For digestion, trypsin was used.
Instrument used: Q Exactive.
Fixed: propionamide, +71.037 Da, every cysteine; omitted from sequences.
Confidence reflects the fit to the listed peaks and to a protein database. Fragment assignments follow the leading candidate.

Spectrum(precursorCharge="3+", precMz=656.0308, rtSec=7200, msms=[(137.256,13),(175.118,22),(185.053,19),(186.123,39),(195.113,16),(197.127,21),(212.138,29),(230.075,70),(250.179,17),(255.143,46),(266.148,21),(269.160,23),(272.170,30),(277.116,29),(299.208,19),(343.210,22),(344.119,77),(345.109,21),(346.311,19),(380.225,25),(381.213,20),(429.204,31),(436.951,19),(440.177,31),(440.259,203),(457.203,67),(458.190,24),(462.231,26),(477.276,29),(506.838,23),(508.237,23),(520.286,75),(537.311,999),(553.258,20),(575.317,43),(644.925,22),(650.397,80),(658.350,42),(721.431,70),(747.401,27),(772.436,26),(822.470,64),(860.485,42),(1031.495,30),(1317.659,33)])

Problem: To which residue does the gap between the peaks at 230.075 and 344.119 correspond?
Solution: The peaks are 114.044 apart, matching asparagine (N) with residue mass 114.043.

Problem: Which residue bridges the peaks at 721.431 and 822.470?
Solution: They sit 101.039 apart, and that matches threonine (T) (residue mass 101.048).

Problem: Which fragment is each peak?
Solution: y1 (175.12), int GK (186.12), int PP (195.11), b2 (230.08), y2-NH3 (255.14), int PPA (266.15), y5++ (269.16), y2 (272.17), int FE (277.12), int LGK (299.21), y3 (343.21), b3 (344.12), a4 (429.20), b4-NH3 (440.18), y4 (440.26), b4 (457.20), int GKFE (462.23), y5-NH3 (520.29), y5 (537.31), b5-NH3 (553.26), y6 (650.40), y7 (721.43), y8 (822.47), y16-NH3++ (860.49), b9 (1031.50)

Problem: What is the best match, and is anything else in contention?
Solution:
#1 DNNLLGKFELTAIPPAPR: very high, 99%